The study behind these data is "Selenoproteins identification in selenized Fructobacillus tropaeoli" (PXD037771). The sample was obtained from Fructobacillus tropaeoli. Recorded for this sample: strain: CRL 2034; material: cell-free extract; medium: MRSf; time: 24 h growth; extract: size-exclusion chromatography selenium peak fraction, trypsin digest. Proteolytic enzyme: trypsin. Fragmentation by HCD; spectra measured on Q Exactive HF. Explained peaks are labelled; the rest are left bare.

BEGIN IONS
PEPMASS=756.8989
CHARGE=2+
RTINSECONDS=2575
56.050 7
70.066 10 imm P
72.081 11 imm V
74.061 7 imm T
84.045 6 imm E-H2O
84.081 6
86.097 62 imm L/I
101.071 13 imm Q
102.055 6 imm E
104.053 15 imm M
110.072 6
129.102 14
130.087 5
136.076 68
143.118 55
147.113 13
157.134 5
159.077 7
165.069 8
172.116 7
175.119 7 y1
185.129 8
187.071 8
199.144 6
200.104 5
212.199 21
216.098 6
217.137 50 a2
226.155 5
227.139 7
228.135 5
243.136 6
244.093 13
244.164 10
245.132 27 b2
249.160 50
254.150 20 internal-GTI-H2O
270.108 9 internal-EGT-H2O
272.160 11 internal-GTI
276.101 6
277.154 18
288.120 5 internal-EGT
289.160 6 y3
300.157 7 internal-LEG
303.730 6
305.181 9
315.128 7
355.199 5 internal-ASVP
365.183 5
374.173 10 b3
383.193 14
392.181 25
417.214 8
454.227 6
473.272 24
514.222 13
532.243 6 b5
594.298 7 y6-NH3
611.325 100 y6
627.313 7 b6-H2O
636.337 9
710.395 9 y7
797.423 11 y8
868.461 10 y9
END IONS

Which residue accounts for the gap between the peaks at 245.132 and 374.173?
The observed gap, 129.041, agrees with the residue mass of glutamate (E), 129.043.

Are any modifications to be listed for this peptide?
No, none.

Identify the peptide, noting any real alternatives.
MLEGTIASVPPQGGR (99%)

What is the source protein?
ATP-dependent Clp protease ATP-binding subunit ClpX (clpX, A0A3F3GX74), residues 224 to 238.

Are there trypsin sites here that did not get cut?
The peptide contains none.

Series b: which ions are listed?
b2, b3 and b5.